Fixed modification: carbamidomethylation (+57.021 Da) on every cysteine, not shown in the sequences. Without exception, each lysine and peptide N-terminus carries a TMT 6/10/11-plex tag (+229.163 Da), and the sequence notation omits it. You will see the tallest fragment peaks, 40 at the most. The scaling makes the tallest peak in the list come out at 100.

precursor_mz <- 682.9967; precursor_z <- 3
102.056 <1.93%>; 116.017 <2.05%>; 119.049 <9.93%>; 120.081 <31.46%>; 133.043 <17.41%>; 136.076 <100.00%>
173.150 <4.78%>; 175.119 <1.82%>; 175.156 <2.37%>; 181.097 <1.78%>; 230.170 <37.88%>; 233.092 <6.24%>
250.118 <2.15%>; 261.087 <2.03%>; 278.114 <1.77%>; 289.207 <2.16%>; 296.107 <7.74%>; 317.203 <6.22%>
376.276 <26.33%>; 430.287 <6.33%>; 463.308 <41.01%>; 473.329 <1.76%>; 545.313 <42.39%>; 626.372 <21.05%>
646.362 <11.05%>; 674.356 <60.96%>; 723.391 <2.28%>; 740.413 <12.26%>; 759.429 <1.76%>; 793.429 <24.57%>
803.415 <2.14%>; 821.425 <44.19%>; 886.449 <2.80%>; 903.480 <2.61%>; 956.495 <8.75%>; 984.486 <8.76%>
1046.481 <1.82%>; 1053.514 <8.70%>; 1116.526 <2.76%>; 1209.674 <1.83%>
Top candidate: SLDEFYCYNYSK (prob. 99%)
Modifications: only the fixed ones
Monoisotopic mass: 2045.9810 Da
Error: -6.2 ppm
Intensity explained: 90%
Bonds covered: 11 of 11
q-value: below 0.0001
Protein: Tudor domain-containing protein 1 (tdrd1, Q58EK5)
Residues: 638-649
Protein's organism: Danio rerio
Measured neutral mass: 2045.968 Da
Residues whose order the peaks leave open: none
Peak annotations:
102.06	imm E
120.08	imm F
133.04	imm C(cam)
136.08	imm Y
230.17	cleaved tag
250.12	internal YN-CO
278.11	internal YN
289.21	a1
317.20	b1
376.28	y1
430.29	b2
463.31	y2
545.31	b3
626.37	y3
646.36	a4
674.36	b4
723.39	y4-NH3
740.41	y4
793.43	a5
803.42	b5-H2O
821.43	b5
886.45	y5-NH3
903.48	y5
956.50	a6
984.49	b6
1046.48	y6-NH3

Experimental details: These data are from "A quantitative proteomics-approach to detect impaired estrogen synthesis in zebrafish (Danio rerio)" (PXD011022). Origin (species): Danio rerio. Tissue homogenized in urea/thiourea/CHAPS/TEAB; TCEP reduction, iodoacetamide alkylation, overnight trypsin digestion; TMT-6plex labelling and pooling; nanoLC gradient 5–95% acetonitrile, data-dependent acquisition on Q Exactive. The sample: material: testis; time: 21 days exposure. Cleavage enzyme: trypsin. Mass spectrometer: Q Exactive.